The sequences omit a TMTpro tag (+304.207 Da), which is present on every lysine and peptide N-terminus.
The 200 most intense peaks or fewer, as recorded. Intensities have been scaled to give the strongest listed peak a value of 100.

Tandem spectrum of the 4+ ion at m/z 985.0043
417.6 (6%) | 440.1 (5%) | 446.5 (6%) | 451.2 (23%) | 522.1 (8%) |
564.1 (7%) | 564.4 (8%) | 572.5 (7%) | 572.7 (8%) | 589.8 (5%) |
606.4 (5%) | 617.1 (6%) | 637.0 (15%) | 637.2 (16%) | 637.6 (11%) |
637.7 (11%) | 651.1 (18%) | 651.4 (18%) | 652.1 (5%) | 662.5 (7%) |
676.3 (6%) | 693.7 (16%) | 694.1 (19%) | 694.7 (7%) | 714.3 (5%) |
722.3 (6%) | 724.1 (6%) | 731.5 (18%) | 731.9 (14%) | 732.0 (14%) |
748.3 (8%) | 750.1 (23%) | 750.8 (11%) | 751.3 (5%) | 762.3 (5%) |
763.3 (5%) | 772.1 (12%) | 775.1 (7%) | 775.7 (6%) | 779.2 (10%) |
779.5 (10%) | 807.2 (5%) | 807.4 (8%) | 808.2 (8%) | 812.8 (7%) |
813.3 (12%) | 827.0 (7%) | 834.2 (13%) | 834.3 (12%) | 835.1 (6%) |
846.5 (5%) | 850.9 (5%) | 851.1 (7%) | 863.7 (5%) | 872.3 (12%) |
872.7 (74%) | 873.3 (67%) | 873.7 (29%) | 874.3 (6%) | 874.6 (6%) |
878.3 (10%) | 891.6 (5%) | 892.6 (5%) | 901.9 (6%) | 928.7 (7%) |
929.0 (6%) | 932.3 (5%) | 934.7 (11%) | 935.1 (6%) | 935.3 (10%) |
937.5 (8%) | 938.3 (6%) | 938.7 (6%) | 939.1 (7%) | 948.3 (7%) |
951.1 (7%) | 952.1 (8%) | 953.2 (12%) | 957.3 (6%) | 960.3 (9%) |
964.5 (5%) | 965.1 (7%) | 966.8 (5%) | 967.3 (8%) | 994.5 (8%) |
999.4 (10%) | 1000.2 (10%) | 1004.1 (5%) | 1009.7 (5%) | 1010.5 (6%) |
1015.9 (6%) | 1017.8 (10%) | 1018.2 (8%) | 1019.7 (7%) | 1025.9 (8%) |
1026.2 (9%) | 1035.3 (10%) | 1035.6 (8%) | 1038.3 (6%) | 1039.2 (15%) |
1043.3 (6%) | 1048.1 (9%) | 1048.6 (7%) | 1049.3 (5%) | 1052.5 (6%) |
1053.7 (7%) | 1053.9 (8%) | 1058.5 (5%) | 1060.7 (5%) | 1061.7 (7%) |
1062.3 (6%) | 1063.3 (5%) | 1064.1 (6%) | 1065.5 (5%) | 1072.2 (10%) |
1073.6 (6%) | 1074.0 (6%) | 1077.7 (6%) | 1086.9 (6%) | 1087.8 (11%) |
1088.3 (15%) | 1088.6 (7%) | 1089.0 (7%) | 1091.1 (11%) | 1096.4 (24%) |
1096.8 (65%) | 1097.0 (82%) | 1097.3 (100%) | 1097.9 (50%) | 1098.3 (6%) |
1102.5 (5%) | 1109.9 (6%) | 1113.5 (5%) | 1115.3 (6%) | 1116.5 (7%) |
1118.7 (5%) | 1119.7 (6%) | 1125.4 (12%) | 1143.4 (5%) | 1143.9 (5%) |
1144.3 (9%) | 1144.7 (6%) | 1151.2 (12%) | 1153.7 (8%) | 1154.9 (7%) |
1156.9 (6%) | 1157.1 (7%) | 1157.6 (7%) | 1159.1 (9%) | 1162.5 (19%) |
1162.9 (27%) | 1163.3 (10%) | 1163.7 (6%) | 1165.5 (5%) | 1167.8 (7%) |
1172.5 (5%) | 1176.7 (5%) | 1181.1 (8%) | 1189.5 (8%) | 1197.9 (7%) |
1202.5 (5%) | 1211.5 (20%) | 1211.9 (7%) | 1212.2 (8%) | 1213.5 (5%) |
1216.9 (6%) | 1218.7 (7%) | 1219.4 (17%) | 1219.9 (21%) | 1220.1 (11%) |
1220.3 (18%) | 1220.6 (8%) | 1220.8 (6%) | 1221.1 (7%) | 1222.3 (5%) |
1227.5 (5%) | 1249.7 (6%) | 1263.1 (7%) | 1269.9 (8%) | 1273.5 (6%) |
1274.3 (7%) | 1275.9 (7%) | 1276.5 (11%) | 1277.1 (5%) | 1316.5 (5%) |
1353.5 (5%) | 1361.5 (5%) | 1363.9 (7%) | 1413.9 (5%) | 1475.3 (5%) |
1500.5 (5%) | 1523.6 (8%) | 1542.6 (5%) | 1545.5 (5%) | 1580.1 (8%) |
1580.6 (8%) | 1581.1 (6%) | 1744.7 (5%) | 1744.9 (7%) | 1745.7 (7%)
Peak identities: y1 +K at 451.2, y2 +L at 564.4, y3 +S at 651.1, y4 +Q at 779.2, y5 +I at 892.6, y7 +GF at 1096.4, y8 +N(+0.98) at 1211.5, y16++ at 1097.3, y16+++ at 731.9, y17++ +M at 1162.9, y18++ +N at 1219.9, b3 +DQQ at 676.3, b4 +S at 763.3, b5 +A at 834.2, b7 +FY at 1144.3, b8 +E at 1273.5, b12 at 1744.7, b12++ at 872.7, b23++ at 1523.6, b24++ +I at 1580.1, b15++ or y23+++ at 1035.3, y19++ or b19-H2O++ at 1276.5
Best candidate: DQQSAFYEILNMPN(+0.98)LNEEQRN(+0.98)GFIQSLK
Estimated probability: 55%
Alternative assignments: DQQSAFYEILNMPNLN(+0.98)EEQRN(+0.98)GFIQSLK (prob. 25%)
Same sequence; the site is what is uncertain.
Neutral mass: 3935.988 Da

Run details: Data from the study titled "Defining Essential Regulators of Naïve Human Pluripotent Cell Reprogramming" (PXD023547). The biological material was derived from Homo sapiens. Sample details: material: pluripotent stem cell chromatin; extract: anti-PCGF3+5 chromatin immunoprecipitation (RIME). The proteins had been digested by trypsin. Spectra were recorded on Orbitrap Fusion Lumos using CID fragmentation. Fragments were measured at unit resolution, so match them within 0.5 m/z.